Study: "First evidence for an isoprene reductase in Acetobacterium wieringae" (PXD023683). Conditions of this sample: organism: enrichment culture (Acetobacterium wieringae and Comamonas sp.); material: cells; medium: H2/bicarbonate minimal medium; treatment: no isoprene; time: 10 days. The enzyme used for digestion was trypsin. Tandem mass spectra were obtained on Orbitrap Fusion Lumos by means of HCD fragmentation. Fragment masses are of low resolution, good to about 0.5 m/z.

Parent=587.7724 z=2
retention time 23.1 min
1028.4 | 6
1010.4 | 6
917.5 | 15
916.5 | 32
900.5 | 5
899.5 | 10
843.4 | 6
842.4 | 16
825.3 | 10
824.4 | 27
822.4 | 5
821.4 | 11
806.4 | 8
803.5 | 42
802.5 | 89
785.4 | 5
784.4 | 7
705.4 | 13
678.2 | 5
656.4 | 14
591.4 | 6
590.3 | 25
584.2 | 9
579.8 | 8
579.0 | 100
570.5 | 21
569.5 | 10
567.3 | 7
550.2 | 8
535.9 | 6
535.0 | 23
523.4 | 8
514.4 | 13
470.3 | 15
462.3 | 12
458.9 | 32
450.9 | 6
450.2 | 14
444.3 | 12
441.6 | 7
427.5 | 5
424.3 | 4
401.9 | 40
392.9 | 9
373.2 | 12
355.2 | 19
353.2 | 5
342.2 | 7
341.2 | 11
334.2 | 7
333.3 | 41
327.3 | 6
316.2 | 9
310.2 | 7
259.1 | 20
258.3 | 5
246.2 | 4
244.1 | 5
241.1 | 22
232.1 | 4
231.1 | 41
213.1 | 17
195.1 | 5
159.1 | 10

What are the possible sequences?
{"EENPDKEWK": "99%"}

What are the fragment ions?
y2 +WK 333.3
y3 +E 462.3
y4 +K 590.3
y5 +D 705.4
y5++ 353.2
y6 +P 802.5
y6++ 401.9
y7 +N 916.5
y7++ 458.9
y8++ +E 523.4
b2 +EE 259.1
b3 +N 373.2
b4 +P 470.3
b7 +DKE 842.4
b8 +W 1028.4
y2-NH3 316.2
y3-H2O 444.3
y6-H2O 784.4
y6-H2O++ 392.9
y7-NH3 899.5
b2-H2O 241.1
b3-H2O 355.2
b5-H2O 567.3
b7-H2O 824.4
b8-H2O 1010.4
a2 231.1
parent-H2O++ 579.0
W immonium 159.1
y4 M+1 591.4
y6 M+1 803.5
b7-H2O M+1 825.3
b7 M+1 843.4
y7-NH3 M+1 900.5
y7 M+1 917.5

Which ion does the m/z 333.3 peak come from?
That peak, m/z 333.3, is y2: the last 2 residues (WK), charge 1+.

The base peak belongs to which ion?
m/z 579.0 = parent-H2O++; the whole peptide after loss of water.